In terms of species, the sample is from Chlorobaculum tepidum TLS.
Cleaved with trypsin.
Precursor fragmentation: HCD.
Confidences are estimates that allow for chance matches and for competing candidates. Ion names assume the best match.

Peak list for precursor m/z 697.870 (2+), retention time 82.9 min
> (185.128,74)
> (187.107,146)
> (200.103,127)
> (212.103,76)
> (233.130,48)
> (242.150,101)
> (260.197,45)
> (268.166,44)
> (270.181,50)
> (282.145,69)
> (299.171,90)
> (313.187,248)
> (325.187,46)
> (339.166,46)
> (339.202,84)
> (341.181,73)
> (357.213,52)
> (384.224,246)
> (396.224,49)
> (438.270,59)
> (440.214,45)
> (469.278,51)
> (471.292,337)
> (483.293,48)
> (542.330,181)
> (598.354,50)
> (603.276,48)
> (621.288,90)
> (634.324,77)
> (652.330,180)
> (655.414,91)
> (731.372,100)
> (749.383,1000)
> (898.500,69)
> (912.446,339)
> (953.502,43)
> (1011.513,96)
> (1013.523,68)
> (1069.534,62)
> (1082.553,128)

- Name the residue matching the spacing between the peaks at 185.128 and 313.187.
  A residue mass of 128.059, that of glutamine (Q), matches the observed gap of 128.059.

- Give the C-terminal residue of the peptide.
  Lysine, written K.

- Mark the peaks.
  652.330 [y6]; 749.383 [y7]; 912.446 [y8]; 1011.513 [y9]; 1082.553 [y10]; 185.128 [b2]; 313.187 [b3]; 384.224 [b4]; 483.293 [b5]; 634.324 [y6-H2O]; 731.372 [y7-H2O]; 200.103 [int. QA]; 242.150 [int. IQ]; 299.171 [int. QAV]; 339.166 [int. PPGS]; 440.214 [int. PPGST]; 603.276 [int. PPGSTY]

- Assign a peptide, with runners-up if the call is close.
  AIQAVYPPGSTYK (high)

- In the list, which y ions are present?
  y6, y7, y8, y9 and y10.

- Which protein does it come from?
  Penicillin-binding protein 2 (mrdA, Q8KEW6), residues 306 to 318.

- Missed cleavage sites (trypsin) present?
  No missed cleavages.

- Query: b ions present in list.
  b2, b3, b4 and b5.